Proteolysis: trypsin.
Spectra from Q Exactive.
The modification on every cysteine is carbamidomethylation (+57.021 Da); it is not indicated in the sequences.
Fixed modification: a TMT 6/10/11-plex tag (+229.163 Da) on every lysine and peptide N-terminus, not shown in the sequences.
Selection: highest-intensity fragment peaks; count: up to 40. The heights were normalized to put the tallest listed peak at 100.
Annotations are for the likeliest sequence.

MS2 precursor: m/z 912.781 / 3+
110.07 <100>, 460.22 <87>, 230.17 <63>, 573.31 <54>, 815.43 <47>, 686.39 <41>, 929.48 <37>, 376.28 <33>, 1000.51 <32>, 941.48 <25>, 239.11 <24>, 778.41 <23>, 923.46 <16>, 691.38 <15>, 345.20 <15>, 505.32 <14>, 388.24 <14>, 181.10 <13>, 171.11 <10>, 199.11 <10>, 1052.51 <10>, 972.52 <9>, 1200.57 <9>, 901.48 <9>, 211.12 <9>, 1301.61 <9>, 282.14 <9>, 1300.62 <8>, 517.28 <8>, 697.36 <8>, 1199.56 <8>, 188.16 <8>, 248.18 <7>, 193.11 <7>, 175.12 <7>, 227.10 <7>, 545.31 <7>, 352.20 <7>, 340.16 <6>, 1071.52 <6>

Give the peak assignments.
110.07 = imm. H, 171.11 = int PT-CO, 181.10 = int PT-H2O, 199.11 = int PT, 211.12 = int TH-CO, 230.17 = cleaved tag, 239.11 = int TH, 340.16 = int TTH, 345.20 = b1, 376.28 = y1, 460.22 = b2, 505.32 = y2, 545.31 = a3, 573.31 = b3, 686.39 = b4, 691.38 = y4, 778.41 = y5, 815.43 = b5, 901.48 = a6, 923.46 = y6-H2O, 929.48 = b6, 941.48 = y6, 972.52 = a7, 1000.51 = b7, 1052.51 = y7-H2O, 1199.56 = y8, 1200.57 = y8 iso1

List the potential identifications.
DDIIENAPTTHTEEYSGEEK
Reliability: near certain, 99%

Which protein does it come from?
Protein arginine N-methyltransferase 5 (PRMT5, O14744), residues 165 to 184.

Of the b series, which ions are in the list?
b1, b2, b3, b4, b5, b6 and b7.